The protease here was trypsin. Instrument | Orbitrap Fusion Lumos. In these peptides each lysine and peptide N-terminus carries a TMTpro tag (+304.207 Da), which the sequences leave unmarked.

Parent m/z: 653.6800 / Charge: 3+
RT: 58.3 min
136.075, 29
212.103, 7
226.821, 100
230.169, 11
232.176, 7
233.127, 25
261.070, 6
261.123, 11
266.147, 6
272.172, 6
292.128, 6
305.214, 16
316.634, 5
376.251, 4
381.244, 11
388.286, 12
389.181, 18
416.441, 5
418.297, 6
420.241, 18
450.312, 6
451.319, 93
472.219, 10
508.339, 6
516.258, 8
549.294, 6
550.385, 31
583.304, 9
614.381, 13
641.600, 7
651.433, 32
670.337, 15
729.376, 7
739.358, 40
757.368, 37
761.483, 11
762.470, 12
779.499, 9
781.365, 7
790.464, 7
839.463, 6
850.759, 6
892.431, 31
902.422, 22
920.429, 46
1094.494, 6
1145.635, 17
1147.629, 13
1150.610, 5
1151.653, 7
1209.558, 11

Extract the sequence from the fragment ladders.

The uncharged mass of the precursor at m/z 653.6800 (3+) is 1958.018 Da.

y series | from C-terminus | start H2O + H+ (19.018):
y1 451.319: +432.301 = K(+304.21)
y2 550.385: +99.066 = V
y3 651.433: +101.048 = T
y4 779.499: +128.066 = Q
Step from the final y ion to the whole peptide (MH+): 1179.53 = a stretch of undetermined residues

b series, read from the N-terminus, beginning at a proton (1.007):
b1 420.241: +419.234 = D with the terminal +304.21
b2 583.304: +163.063 = Y
b3 670.337: +87.033 = S
b4 757.368: +87.031 = S
b5 920.429: +163.061 = Y

Joining the ladders at b 920.429 and y 779.499: 260.10 = tentatively L/I + M(+15.99), or P + Y, order unknown

That gives DYSSY<gap 260.10>QTVK; these steps do not settle the rest.

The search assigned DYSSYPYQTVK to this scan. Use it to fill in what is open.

260.10 = PY (calculated 260.116)
Calculated mass 1958.028 Da; observed 1958.018 Da.

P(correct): 0.99
Explained peaks:
- 451.319: y1
- 550.385: y2
- 651.433: y3
- 779.499: y4
- 420.241: b1
- 583.304: b2
- 670.337: b3
- 757.368: b4
- 920.429: b5
- 761.483: y4-H2O
- 762.470: y4-NH3
- 381.244: y4-H2O^2
- 739.358: b4-H2O
- 902.422: b5-H2O
- 729.376: a4
- 892.431: a5
- 233.127: int(YP-CO)
- 261.123: int(YP)
- 292.128: int(YQ)
- 389.181: int(PYQ)
- 136.075: Imm-Y
- 305.214: tag ion